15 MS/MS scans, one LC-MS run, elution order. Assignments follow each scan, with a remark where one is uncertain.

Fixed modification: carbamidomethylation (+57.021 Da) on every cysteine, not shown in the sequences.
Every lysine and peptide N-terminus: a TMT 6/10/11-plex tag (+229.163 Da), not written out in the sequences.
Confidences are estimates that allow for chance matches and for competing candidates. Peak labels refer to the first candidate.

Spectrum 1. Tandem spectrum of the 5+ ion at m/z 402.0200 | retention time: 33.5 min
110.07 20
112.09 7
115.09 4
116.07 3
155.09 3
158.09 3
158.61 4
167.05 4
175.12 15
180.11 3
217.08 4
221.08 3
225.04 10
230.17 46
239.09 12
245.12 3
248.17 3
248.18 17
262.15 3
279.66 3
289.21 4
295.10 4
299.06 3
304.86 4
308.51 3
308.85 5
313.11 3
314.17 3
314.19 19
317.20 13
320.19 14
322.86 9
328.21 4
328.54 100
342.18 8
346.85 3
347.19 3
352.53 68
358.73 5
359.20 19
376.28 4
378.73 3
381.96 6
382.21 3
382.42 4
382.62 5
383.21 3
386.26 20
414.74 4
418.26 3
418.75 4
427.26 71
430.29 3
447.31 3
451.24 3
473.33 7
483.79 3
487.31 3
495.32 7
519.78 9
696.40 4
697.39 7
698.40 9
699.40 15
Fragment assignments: H immonium 110.07 | R-NH3 immonium 112.09 | y1-NH3 158.09 | y1 175.12 | y3 2+ 180.11 | intact tag 230.17 | y2-NH3 245.12 | y2 262.15 | a1 289.21 | b1 317.20 | b4-H3PO4 2+ 328.21 | y3-NH3 342.18 | y4 2+ 358.73 | y3 359.20 | prec-H3PO4 5+ 382.42 | prec-H3PO4 5+ isotope 382.62 | y5-H2O 2+ 418.26 | y5-NH3 2+ 418.75 | y5 2+ 427.26 | b2 430.29 | y9-H2O 2+ 696.40
Best match: SLS[+79.9663]RERN[+0.9840]HKPSR (0.65); else SLS[+79.9663]RERNHKPSR selected as M+1 (0.25)
Deamidation and a 13C precursor both add about 1 Da.
Species: Homo sapiens
Observed mass: 2005.064 Da

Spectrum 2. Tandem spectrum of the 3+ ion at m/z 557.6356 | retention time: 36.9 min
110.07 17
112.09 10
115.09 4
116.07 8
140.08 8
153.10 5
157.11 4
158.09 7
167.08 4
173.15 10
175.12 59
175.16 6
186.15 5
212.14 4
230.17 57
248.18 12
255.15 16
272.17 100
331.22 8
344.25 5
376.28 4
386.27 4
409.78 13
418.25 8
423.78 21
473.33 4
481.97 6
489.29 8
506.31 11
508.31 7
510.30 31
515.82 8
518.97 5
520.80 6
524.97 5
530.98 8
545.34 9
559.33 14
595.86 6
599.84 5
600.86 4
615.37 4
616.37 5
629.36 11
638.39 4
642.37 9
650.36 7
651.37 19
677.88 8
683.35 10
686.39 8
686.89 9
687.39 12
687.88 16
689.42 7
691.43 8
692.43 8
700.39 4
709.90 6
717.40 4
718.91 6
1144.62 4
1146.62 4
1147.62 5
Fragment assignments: R-NH3 immonium 112.09 | y1-H2O 157.11 | y1-NH3 158.09 | y1 175.12 | intact tag 230.17 | y2-NH3 255.15 | y2 272.17 | b1 331.22 | b2 418.25 | b4 2+ 423.78 | b3 489.29 | b6 2+ 515.82 | prec-H3PO4 3+ 524.97 | b7 2+ 559.33 | b8-H2O 2+ 600.86 | b9-H3PO4 2+ 651.37
Best match: TSAKPSSTT[+79.9663]PR (0.75); else TSAKPSST[+79.9663]TPR (0.20)
Positional isomers that this scan does not fully resolve.
Species: Homo sapiens
Observed mass: 1669.885 Da

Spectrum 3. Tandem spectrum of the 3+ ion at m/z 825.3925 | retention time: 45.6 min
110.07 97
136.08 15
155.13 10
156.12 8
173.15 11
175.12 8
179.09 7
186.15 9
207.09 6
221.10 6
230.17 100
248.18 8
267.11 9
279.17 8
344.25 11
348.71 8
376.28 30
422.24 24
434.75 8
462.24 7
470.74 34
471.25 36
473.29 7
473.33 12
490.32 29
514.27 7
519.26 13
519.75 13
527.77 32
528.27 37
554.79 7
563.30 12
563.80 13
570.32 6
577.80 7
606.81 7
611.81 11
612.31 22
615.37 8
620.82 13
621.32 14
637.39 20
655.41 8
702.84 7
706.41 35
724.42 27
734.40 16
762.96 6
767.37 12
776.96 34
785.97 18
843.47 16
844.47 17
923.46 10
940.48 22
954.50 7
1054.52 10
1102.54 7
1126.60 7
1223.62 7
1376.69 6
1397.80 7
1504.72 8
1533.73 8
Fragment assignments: H immonium 110.07 | Y immonium 136.08 | intact tag 230.17 | internal-EH 267.11 | y1 376.28 | y5-H3PO4 2+ 422.24 | b6 2+ 470.74 | b6 2+ isotope 471.25 | y2-NH3 473.29 | y2 490.32 | b7-NH3 2+ 519.26 | b7-NH3 2+ isotope 519.75 | b7 2+ 527.77 | b7 2+ isotope 528.27 | b3-NH3 570.32 | b9-H2O 2+ 611.81 | b9-H2O 2+ isotope 612.31 | b9 2+ 620.82 | b9 2+ isotope 621.32 | y3 637.39 | y5-H3PO4 843.47 | y5-H3PO4 isotope 844.47 | b6-NH3 923.46 | b6 940.48 | b7 1054.52
Best match: RNSHTDNVSYEHS[+79.9663]FNK selected as M+1 (0.95)
Backbone bonds with an ion: 6 of 15
Species: Homo sapiens
Observed mass: 2473.156 Da (M+1 peak)

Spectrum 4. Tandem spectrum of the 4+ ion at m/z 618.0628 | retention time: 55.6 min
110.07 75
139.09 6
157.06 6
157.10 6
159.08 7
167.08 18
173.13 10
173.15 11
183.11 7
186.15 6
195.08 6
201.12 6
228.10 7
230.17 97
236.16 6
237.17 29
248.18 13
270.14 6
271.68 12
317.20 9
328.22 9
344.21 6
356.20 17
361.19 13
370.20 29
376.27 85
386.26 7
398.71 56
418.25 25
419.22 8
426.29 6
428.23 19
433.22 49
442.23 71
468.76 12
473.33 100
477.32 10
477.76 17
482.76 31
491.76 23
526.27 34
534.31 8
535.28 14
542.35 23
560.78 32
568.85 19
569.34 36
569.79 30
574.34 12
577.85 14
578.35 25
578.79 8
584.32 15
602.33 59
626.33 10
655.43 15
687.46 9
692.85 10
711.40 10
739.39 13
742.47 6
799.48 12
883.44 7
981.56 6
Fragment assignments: H immonium 110.07 | internal-TG 159.08 | internal-SL-CO 173.13 | internal-SL-H2O 183.11 | internal-SL 201.12 | intact tag 230.17 | y2 2+ 237.17 | y3-H3PO4 2+ 271.68 | b1 317.20 | y4-H3PO4 2+ 328.22 | b5-H2O 2+ 361.19 | b5 2+ 370.20 | y1 376.27 | b6 2+ 398.71 | b2 418.25 | b7-H2O 2+ 433.22 | b7 2+ 442.23 | y2 473.33 | b8-H2O 2+ 482.76 | b8 2+ 491.76 | b9-H2O 2+ 526.27 | b9 2+ 535.28 | y3-H3PO4 542.35 | b10-H2O 2+ 569.79 | a4 574.34 | b10 2+ 578.79 | b4-H2O 584.32 | b4 602.33 | b11-H2O 2+ 626.33 | y4-H3PO4 655.43 | a5 711.40 | b5 739.39 | y5-H3PO4 742.47 | y6-H3PO4 799.48 | b7 883.44
Best match: STPSHGSVSSLNSTGSLS[+79.9663]PK selected as M+1 (0.98)
Backbone bonds with an ion: 11 of 19
Species: Homo sapiens
Observed mass: 2468.222 Da (M+1 peak)

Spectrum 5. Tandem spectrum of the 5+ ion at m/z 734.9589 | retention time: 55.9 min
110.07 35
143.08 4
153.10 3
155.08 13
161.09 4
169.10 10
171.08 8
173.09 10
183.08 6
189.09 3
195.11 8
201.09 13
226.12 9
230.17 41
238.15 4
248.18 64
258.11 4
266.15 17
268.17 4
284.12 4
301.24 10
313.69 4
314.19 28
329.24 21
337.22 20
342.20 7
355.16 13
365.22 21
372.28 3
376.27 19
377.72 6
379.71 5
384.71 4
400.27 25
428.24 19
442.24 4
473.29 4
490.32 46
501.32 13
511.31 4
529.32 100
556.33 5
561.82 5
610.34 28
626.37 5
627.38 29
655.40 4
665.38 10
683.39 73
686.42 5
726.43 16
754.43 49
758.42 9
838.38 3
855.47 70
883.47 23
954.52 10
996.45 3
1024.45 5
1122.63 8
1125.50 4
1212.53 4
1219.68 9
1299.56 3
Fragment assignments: H immonium 110.07 | internal-PGA 226.12 | intact tag 230.17 | internal-GAE 258.11 | internal-PPA 266.15 | internal-PAV 268.17 | internal-EPG 284.12 | y3 2+ 314.19 | internal-AEPG 355.16 | internal-PPAV 365.22 | y1 376.27 | y4 2+ 379.71 | y5 2+ 428.24 | y2-NH3 473.29 | y2 490.32 | y8 2+ 561.82 | y9 2+ 610.34 | y3 627.38 | y4 758.42 | y5 855.47 | y8 1122.63 | y9 1219.68
Best match: ARVAEPGAEATSSTGEES[+79.9663]GSEHPPAVPMHNK selected as M+2 (0.15); else ARVAEPGAEATSSTGEESGS[+79.9663]EHPPAVPMHNK selected as M+2 (0.15); else ARVAEPGAEATSS[+79.9663]TGEESGSEHPPAVPMHNK selected as M+2 (0.10); else ARVAEPGAEATS[+79.9663]STGEESGSEHPPAVPMHNK selected as M+2 (0.10)
Positional isomers that this scan does not fully resolve.
Observed mass: 3669.758 Da (M+2 peak)

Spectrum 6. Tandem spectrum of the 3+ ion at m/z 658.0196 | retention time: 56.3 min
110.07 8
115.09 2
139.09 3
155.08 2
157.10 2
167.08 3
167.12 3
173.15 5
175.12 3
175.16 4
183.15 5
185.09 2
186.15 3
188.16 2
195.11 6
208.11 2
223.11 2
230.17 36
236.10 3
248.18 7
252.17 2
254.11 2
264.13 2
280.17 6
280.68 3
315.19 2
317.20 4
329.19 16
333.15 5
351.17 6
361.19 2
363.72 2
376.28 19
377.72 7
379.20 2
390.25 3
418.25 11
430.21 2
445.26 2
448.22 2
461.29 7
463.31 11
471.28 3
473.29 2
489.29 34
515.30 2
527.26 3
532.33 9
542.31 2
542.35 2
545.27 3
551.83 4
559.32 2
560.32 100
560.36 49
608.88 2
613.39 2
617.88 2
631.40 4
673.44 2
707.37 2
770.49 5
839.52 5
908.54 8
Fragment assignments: internal-PS-CO 157.10 | internal-PS-H2O 167.08 | internal-PP-CO 167.12 | internal-PS 185.09 | internal-PP 195.11 | intact tag 230.17 | y3 2+ 280.68 | b1 317.20 | y1 376.28 | internal-PPPS 379.20 | a2 390.25 | b2 418.25 | a3 461.29 | y2 463.31 | b3-H2O 471.28 | b3 489.29 | a4 532.33 | b4-H2O 542.31 | y3-H2O 542.35 | b4 560.32 | y3 560.36 | y4 673.44 | y5 770.49 | y6-H3PO4 839.52
Best match: STAAPPPPSS[+79.9663]PLPSK (0.90); else STAAPPPPS[+79.9663]SPLPSK (0.10)
Positional isomers that this scan does not fully resolve.
Backbone bonds with an ion: 9 of 14
Species: Homo sapiens
Observed mass: 1971.037 Da

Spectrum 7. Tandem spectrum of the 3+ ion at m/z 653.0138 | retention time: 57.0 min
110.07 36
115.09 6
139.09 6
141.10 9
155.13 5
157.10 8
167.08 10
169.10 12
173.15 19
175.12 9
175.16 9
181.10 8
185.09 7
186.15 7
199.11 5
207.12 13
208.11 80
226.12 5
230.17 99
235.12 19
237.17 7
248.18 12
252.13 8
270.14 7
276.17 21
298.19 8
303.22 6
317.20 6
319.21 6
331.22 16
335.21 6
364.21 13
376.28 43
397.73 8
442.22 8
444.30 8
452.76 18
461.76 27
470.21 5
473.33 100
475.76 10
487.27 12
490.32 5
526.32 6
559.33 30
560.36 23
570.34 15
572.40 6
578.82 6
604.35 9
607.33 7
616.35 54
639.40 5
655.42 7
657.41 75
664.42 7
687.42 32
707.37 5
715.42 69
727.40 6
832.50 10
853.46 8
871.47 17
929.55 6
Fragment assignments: H immonium 110.07 | internal-GV 157.10 | internal-SP-H2O 167.08 | internal-SP 185.09 | internal-PH-CO 207.12 | intact tag 230.17 | internal-PH 235.12 | y2 2+ 237.17 | a1 303.22 | b1 331.22 | y1 376.28 | b2 444.30 | y2 473.33 | b3 559.33 | y3 560.36 | b4 616.35 | y4-H2O 639.40 | y4 657.41 | a5 687.42 | b5 715.42 | b7-H3PO4 871.47
Best match: TLN[+0.9840]GVS[+79.9663]SPPHPSPK (0.55)
Observed mass: 1956.020 Da

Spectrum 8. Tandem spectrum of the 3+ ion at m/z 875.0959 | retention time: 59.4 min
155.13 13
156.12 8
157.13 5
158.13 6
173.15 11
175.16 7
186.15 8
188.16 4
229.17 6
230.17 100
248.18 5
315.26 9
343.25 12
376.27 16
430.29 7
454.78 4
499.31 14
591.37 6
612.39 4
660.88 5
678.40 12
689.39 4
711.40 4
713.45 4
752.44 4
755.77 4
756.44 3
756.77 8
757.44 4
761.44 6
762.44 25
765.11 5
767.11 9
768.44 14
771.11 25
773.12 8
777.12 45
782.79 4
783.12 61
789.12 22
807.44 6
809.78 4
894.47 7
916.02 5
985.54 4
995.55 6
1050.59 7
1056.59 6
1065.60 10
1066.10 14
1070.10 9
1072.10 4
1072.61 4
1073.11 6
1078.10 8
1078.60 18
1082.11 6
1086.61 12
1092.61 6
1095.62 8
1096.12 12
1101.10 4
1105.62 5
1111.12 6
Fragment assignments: intact tag 230.17 | a1 315.26 | b1 343.25 | y1 376.27 | b2 430.29 | b3-H3PO4 499.31 | y3 591.37 | b4-H3PO4 612.39 | y8-H3PO4 2+ 660.88 | y4 678.40 | y9-H3PO4 2+ 711.40 | y5 807.44 | y6 894.47
Best match: LSS[+79.9663]LRAS[+79.9663]TS[+79.9663]KSESSQK (0.60); else LSS[+79.9663]LRAST[+79.9663]S[+79.9663]KSESSQK (0.10); else LSS[+79.9663]LRAS[+79.9663]T[+79.9663]SKSESSQK (0.10)
Positional isomers that this scan does not fully resolve.
Observed mass: 2622.266 Da

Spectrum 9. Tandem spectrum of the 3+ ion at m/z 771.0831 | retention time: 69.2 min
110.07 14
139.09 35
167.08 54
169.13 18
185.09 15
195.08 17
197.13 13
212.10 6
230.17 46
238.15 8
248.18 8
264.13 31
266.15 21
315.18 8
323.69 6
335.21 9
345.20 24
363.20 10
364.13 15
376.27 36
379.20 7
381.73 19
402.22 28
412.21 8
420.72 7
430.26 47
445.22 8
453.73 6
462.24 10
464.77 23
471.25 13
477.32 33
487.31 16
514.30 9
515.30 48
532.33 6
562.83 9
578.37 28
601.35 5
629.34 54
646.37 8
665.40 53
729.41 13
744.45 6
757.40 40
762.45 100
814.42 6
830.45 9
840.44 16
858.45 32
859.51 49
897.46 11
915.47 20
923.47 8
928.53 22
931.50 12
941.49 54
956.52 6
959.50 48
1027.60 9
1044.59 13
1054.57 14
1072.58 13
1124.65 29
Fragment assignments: intact tag 230.17 | b1 345.20 | b2 402.22 | a3 487.31 | b3 515.30 | a4 601.35 | b4 629.34
Best match: DGINIRQTCNLIFSLCR selected as M+2 (0.30)
Observed mass: 2310.227 Da (M+2 peak)

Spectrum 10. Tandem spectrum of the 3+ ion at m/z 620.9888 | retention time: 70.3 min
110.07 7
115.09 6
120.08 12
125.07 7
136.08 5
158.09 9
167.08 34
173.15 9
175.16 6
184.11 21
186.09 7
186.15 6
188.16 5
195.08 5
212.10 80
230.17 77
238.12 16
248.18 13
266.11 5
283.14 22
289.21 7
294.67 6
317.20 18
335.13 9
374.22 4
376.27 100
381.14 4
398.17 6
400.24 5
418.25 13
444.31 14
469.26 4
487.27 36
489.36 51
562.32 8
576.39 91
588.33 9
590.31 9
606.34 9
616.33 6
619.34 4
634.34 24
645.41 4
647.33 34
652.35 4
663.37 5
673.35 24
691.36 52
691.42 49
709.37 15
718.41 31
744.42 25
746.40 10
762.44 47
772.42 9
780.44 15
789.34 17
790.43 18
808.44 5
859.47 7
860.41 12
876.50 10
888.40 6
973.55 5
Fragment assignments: F immonium 120.08 | intact tag 230.17 | internal-PNA 283.14 | a1 289.21 | b1 317.20 | y1 376.27 | b2-H2O 400.24 | b2 418.25 | b3-H3PO4 487.27 | y2 489.36 | y3 576.39 | b4-H3PO4 634.34 | b5-H3PO4 691.36 | b5 789.34 | b6-H3PO4 790.43 | a6 860.41 | b6 888.40
Best match: STS[+79.9663]FGVPNANSIK selected as M+1 (0.85)
Backbone bonds with an ion: 7 of 12
Species: Homo sapiens
Observed mass: 1859.945 Da (M+1 peak)

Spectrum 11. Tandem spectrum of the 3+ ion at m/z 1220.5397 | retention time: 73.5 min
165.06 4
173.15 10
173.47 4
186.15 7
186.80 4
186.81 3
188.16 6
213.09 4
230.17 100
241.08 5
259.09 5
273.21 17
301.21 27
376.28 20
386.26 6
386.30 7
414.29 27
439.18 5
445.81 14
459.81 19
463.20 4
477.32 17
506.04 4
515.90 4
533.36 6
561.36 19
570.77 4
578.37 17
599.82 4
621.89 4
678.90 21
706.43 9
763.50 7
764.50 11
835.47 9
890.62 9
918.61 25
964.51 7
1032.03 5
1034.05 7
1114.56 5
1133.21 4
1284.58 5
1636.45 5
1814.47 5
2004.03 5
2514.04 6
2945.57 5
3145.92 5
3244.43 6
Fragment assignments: intact tag 230.17 | internal-EE-H2O 241.08 | internal-EE 259.09 | a1 273.21 | b1 301.21 | y1 376.28 | a2 386.30 | b2 414.29 | internal-PPED 439.18 | b4 2+ 459.81 | y2 477.32 | a3 533.36 | b3 561.36 | y3 578.37 | b8 2+ 678.90 | y4 706.43 | y5 835.47 | a4 890.62 | b4 918.61 | y6 964.51
Best match: ALFKPPEDSQDDES[+79.9663]DS[+79.9663]DAEEEQTTK selected as M+1 (0.40); else ALFKPPEDS[+79.9663]QDDESDS[+79.9663]DAEEEQTTK selected as M+1 (0.25); else ALFKPPEDS[+79.9663]QDDES[+79.9663]DSDAEEEQTTK selected as M+1 (0.20)
Positional isomers that this scan does not fully resolve.
Species: Homo sapiens
Observed mass: 3658.597 Da (M+1 peak)

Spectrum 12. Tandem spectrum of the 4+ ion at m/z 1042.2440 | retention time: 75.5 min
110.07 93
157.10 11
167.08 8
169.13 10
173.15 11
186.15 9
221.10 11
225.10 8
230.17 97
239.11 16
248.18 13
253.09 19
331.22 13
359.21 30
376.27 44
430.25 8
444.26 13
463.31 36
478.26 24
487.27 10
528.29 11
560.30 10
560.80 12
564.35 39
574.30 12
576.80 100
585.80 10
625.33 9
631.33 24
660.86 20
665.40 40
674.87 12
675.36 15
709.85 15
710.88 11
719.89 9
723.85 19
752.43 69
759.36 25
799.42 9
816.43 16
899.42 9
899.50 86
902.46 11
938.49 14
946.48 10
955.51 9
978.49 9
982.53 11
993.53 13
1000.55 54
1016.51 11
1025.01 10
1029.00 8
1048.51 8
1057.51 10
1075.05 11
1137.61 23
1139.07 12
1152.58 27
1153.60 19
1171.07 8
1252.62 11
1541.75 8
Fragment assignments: H immonium 110.07 | internal-GV 157.10 | internal-HT-H2O 221.10 | internal-DH-CO 225.10 | intact tag 230.17 | internal-HT 239.11 | internal-DH 253.09 | a1 331.22 | b1 359.21 | y1 376.27 | b2 430.25 | y2 463.31 | b8 2+ 478.26 | b3 487.27 | y8-H2O 2+ 560.30 | y8-H2O 2+ isotope 560.80 | y3 564.35 | b4 574.30 | b10-H3PO4 2+ 576.80 | b11-H3PO4 2+ 625.33 | b5 631.33 | y4 665.40 | b12-H3PO4 2+ 674.87 | b12-H3PO4 2+ isotope 675.36 | b12 2+ 723.85 | y5 752.43 | b13 2+ 759.36 | b7 799.42 | y6 899.50 | b8-NH3 938.49 | b8 955.51 | y7 1000.55 | y19-NH3 2+ 1048.51 | y8 1137.61 | b10-H3PO4 1152.58 | y9 1252.62 | y12 1541.75
Best match: EAGSGPARQS[+79.9663]PVAM[+15.9949]ETASTGVAGVSSAMDHTFSTTSK selected as M+1 (0.99)
Backbone bonds with an ion: 19 of 36
Species: Homo sapiens
Observed mass: 4164.947 Da (M+1 peak)

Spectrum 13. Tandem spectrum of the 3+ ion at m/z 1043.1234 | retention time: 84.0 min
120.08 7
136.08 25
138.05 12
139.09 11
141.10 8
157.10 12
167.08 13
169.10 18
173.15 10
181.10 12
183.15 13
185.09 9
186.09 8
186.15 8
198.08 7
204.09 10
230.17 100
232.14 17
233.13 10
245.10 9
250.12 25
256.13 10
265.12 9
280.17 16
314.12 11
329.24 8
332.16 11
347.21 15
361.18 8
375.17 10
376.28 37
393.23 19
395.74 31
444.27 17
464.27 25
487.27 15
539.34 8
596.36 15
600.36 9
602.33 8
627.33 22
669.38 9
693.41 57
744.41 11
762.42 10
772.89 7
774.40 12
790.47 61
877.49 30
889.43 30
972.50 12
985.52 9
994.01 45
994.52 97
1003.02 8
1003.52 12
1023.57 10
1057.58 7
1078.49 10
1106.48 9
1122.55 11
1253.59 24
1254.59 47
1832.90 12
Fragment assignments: F immonium 120.08 | Y immonium 136.08 | intact tag 230.17 | y4 2+ 347.21 | y1 376.28 | b1 393.23 | y5 2+ 395.74 | b2 464.27 | y2 539.34 | y3 596.36 | b3 627.33 | y4 693.41 | b4 774.40 | y5 790.47 | y6 877.49 | b5 889.43 | y8-CH4SO 1057.58 | a7 1078.49 | b7 1106.48
Best match: YAYFN[+0.9840]GCS[+79.9663]S[+79.9663]PTAPLSPM[+15.9949]SPPGYK (0.90)
Backbone bonds with an ion: 12 of 22
Species: Homo sapiens
Observed mass: 3126.348 Da

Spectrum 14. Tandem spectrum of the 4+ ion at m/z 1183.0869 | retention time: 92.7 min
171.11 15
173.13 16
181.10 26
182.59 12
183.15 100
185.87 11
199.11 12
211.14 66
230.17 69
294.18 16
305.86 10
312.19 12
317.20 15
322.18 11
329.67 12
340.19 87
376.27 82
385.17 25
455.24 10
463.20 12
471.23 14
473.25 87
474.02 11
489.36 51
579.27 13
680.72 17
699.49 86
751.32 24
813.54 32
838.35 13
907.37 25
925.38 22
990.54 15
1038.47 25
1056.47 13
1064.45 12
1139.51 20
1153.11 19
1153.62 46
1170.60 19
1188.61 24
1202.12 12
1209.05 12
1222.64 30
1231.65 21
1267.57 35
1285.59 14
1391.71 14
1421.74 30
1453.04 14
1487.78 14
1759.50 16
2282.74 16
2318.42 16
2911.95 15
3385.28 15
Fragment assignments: intact tag 230.17 | internal-PTL-H2O 294.18 | internal-PTL 312.19 | b1 317.20 | internal-PIE 340.19 | y1 376.27 | b3-H3PO4 473.25 | y2 489.36 | y4 699.49 | b5-H2O 751.32 | y5 813.54 | b6-H3PO4 838.35 | b7-H3PO4 925.38 | b8-H3PO4 1038.47 | b9-H3PO4 1139.51 | y19 2+ 1153.11 | y19 2+ isotope 1153.62 | y21-NH3 2+ 1231.65 | b10-H3PO4 1267.57
Best match: SSS[+79.9663]PTS[+79.9663]SLTQPIEM[+15.9949]PTLSSSPTEERPTVGPGQQDNPLLK selected as M+1 (0.35); else SSS[+79.9663]PT[+79.9663]SSLTQPIEM[+15.9949]PTLSSSPTEERPTVGPGQQDNPLLK selected as M+1 (0.15); else SSS[+79.9663]PTSS[+79.9663]LTQPIEM[+15.9949]PTLSSSPTEERPTVGPGQQDNPLLK selected as M+1 (0.15); else SS[+79.9663]SPTS[+79.9663]SLTQPIEM[+15.9949]PTLSSSPTEERPTVGPGQQDNPLLK selected as M+1 (0.05)
Positional isomers that this scan does not fully resolve.
Observed mass: 4728.318 Da (M+1 peak)

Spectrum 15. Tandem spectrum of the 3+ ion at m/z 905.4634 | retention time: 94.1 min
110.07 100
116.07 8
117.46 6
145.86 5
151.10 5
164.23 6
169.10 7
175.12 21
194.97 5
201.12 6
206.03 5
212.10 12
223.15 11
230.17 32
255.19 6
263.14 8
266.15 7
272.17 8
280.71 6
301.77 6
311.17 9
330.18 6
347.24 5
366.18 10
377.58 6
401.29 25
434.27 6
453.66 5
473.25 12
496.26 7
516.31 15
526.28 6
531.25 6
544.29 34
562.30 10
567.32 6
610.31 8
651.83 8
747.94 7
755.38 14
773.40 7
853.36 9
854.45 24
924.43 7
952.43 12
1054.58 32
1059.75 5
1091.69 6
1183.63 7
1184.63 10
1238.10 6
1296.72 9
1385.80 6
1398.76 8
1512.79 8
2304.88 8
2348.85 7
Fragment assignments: H immonium 110.07 | internal-AP 169.10 | y1 175.12 | internal-PN 212.10 | intact tag 230.17 | internal-PNV 311.17 | y3 401.29 | b3-H3PO4 473.25 | b8-H3PO4 2+ 496.26 | y4 516.31 | b4-H3PO4 544.29 | b6-H3PO4 755.38 | b6 853.36 | b7-H3PO4 854.45 | a7 924.43 | b7 952.43 | y9 1054.58 | y10 1183.63 | y10 isotope 1184.63 | y11 1296.72
Best match: SSS[+79.9663]APNVHINTIEPVNIDDLIR selected as M+1 (0.55); else SS[+79.9663]SAPNVHINTIEPVNIDDLIR selected as M+1 (0.25); else S[+79.9663]SSAPNVHINTIEPVNIDDLIR selected as M+1 (0.15)
Positional isomers that this scan does not fully resolve.
Species: Homo sapiens
Observed mass: 2713.368 Da (M+1 peak)

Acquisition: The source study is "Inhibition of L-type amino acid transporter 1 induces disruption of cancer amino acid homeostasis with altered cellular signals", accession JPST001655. Sample: Homo sapiens. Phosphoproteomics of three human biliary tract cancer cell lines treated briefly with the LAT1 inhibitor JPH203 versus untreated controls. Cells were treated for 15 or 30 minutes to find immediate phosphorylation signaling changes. Sample conditions: material: biliary tract cancer cells; strain: KKU-100; time: 15 min; extract: Fe(III)-IMAC phosphopeptide enrichment. Digestion was done with trypsin. The mass spectrometer was Q Exactive.